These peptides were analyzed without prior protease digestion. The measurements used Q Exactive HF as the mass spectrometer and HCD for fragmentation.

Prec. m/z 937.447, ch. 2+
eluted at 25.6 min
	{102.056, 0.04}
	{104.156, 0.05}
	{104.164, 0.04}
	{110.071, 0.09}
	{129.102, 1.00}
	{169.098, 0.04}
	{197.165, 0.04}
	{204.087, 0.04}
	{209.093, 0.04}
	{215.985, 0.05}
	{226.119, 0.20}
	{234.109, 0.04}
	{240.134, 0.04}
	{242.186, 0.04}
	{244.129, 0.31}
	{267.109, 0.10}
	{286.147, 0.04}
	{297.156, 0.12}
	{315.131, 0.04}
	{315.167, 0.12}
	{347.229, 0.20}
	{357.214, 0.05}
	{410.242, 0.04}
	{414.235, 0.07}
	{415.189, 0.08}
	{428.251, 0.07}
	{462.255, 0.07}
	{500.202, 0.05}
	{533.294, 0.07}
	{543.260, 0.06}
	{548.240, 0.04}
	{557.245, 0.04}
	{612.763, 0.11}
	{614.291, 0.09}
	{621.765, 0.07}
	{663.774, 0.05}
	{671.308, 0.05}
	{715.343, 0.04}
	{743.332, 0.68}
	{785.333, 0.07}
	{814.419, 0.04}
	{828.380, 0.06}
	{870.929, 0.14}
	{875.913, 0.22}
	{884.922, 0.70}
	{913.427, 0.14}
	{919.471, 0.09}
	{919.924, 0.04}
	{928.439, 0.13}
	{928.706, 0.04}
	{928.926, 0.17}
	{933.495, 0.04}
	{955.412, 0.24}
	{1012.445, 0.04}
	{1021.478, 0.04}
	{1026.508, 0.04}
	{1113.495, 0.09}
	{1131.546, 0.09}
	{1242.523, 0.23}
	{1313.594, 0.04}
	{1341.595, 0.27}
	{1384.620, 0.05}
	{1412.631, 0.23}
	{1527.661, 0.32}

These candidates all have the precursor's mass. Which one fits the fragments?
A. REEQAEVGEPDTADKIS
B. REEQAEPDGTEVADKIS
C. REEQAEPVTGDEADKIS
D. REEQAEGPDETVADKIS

B, i.e. REEQAEPDGTEVADKIS. Series b and y, matched ions: 15 for A, 20 for B, 15 for C and 18 for D.

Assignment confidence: 99%
Explained peaks: 347.229 is y3+ +KIS; 462.255 is y4+ +D; 533.294 is y5+ +A; 919.471 is y9+; 1131.546 is y11+ +PD; 415.189 is b3+ +REE; 614.291 is b5+ +QA; 743.332 is b6+ +E; 955.412 is b8+ +PD; 1012.445 is b9+ +G; 1113.495 is b10+ +T; 557.245 is b10++; 1242.523 is b11+ +E; 621.765 is b11++; 1341.595 is b12+ +V; 671.308 is b12++; 1412.631 is b13+ +A; 1527.661 is b14+ +D; 828.380 is b15++ +K; 884.922 is b16++ +I; 548.240 is b10-H2O++; 612.763 is b11-H2O++; 875.913 is b16-H2O++; 1313.594 is a12+; 928.439 is precursor-H2O++; 928.926 is precursor-NH3++; 242.186 is int(KI); 244.129 is int(DK); 315.167 is int(ADK); 357.214 is int(DKI); 414.235 is int(VADK); 428.251 is int(ADKI); 500.202 is int(PDGTE); 102.056 is immonium E